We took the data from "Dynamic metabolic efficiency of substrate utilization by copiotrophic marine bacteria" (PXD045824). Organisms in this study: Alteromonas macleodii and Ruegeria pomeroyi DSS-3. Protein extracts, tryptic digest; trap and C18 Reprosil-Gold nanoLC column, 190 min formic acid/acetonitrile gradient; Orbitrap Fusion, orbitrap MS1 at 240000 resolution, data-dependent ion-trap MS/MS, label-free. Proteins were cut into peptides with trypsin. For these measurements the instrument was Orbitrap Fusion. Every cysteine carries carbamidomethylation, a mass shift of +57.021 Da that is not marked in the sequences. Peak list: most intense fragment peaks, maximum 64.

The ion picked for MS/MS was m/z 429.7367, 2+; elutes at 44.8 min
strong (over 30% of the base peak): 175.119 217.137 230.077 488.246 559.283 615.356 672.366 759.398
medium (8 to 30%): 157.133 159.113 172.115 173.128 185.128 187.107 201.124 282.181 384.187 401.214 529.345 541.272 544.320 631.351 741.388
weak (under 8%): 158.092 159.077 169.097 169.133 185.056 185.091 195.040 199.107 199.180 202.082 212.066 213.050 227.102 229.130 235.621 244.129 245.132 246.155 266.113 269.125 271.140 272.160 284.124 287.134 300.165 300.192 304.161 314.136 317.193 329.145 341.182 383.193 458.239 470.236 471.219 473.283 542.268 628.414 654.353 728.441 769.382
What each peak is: 175.119 y(1) +R | 304.161 y(2) +E | 401.214 y(3) +P | 488.246 y(4) +S | 559.283 y(5) +A | 672.366 y(6) +L | 759.398 y(7) +S | 187.107 b(2) +VS | 300.192 b(3) +L | 158.092 y(1)-NH3 | 287.134 y(2)-NH3 | 384.187 y(3)-NH3 | 470.236 y(4)-H2O | 471.219 y(4)-NH3 | 235.621 y(4)-H2O²⁺ | 541.272 y(5)-H2O | 271.140 y(5)-H2O²⁺ | 654.353 y(6)-H2O | 741.388 y(7)-H2O | 169.097 b(2)-H2O | 282.181 b(3)-H2O | 159.113 a(2) | 157.133 internal-LA-CO | 159.077 internal-AS | 173.128 internal-SL-CO | 185.091 internal-SP | 185.128 internal-LA | 199.107 internal-PE-CO | 201.124 internal-SL | 227.102 internal-PE | 272.160 internal-SLA | 314.136 internal-SPE
Best candidate: VSLASPER 99%
Modifications: none | Formula: C36H63N11O13 | Mass error: -2.1 ppm | Matched intensity: 69% | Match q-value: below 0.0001 | From protein: DNA-directed RNA polymerase subunit beta' (rpoC, Q5LMQ6) | Position in protein: 24-31 | Organism: Ruegeria pomeroyi
Probably mixed in: DNVVIAAR (2+), giving 230.077 b(2) | 246.155 y(2) | 317.193 y(3) | 329.145 b(3) | 529.345 y(5) | 628.414 y(6)